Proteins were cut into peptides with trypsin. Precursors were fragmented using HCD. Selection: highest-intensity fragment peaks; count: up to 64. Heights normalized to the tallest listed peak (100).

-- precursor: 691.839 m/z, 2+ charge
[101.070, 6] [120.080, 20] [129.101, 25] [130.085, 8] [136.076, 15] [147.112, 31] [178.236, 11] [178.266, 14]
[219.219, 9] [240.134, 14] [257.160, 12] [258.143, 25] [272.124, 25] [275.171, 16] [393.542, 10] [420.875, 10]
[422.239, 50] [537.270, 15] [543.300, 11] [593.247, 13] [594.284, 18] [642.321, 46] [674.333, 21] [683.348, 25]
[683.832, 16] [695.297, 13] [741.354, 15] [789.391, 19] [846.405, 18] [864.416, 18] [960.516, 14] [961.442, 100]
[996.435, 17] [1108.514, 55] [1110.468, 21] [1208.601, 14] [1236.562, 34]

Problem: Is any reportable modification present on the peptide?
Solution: Yes. On the peptide: deamidation on N8.

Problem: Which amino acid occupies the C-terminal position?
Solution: Lysine, written K.

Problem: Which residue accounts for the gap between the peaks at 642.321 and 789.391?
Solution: With a residue mass of 147.068, phenylalanine (F) matches the gap of 147.070.

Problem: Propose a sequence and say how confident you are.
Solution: IREQDFGN[+0.9840]FQK, probability 0.99

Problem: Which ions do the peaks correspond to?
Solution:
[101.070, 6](Imm-Q) [120.080, 20](Imm-F) [129.101, 25](y(1)-H2O+) [130.085, 8](y(1)-NH3+) [136.076, 15](unassigned) [147.112, 31](y(1)+) [178.236, 11](unassigned) [178.266, 14](unassigned)
[219.219, 9](unassigned) [240.134, 14](unassigned) [257.160, 12](y(2)-H2O+) [258.143, 25](y(2)-NH3+) [272.124, 25](unassigned) [275.171, 16](y(2)+) [393.542, 10](unassigned) [420.875, 10](unassigned)
[422.239, 50](y(3)+) [537.270, 15](y(4)+) [543.300, 11](unassigned) [593.247, 13](unassigned) [594.284, 18](y(5)+) [642.321, 46](b(5)+) [674.333, 21](unassigned) [683.348, 25](unassigned)
[683.832, 16](unassigned) [695.297, 13](unassigned) [741.354, 15](y(6)+) [789.391, 19](b(6)+) [846.405, 18](b(7)+) [864.416, 18](unassigned) [960.516, 14](unassigned) [961.442, 100](b(8)+)
[996.435, 17](unassigned) [1108.514, 55](b(9)+) [1110.468, 21](unassigned) [1208.601, 14](unassigned) [1236.562, 34](b(10)+)

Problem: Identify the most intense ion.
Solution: At m/z 961.442 the ion is b(8)+, which denotes the first 8 residues (IREQDFGN), charge 1+.

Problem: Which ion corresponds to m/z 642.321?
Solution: What appears at m/z 642.321 is b(5)+, namely the first 5 residues (IREQD), charge 1+.

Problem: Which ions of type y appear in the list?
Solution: y1, y2, y3, y4, y5 and y6.